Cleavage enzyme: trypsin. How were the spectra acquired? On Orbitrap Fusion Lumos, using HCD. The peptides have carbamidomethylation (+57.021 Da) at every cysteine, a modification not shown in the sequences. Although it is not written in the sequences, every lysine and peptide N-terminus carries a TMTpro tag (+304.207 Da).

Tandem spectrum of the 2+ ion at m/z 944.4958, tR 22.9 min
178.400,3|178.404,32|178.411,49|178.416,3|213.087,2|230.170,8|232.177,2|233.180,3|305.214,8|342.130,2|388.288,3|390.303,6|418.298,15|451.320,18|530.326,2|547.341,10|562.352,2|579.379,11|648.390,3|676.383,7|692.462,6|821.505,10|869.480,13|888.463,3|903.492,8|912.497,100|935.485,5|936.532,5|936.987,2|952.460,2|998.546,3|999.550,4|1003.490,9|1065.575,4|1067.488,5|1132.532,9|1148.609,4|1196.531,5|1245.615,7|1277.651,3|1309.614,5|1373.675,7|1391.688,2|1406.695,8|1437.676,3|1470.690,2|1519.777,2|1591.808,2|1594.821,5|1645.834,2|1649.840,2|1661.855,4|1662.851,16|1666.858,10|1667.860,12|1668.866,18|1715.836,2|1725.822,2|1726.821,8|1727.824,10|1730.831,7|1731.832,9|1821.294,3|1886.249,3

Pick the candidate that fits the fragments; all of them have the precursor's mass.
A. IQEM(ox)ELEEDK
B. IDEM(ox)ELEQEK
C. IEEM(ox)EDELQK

Best fit: C

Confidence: confident
Identified fragments:
m/z 451.320: y1
m/z 579.379: y2
m/z 692.462: y3
m/z 821.505: y4
m/z 936.532: y5
m/z 1065.575: y6
m/z 1470.690: y9
m/z 418.298: b1
m/z 547.341: b2
m/z 676.383: b3
m/z 952.460: b5
m/z 1067.488: b6
m/z 1196.531: b7
m/z 1309.614: b8
m/z 1437.676: b9
m/z 562.352: y2-NH3
m/z 1148.609: y7-CH4SO
m/z 1277.651: y8-CH4SO
m/z 1406.695: y9-CH4SO
m/z 888.463: b5-CH4SO
m/z 1003.490: b6-CH4SO
m/z 1132.532: b7-CH4SO
m/z 1245.615: b8-CH4SO
m/z 1373.675: b9-CH4SO
m/z 390.303: a1
m/z 648.390: a3
m/z 912.497: precursor-CH4SO++
m/z 935.485: precursor-H2O++
m/z 305.214: tag ion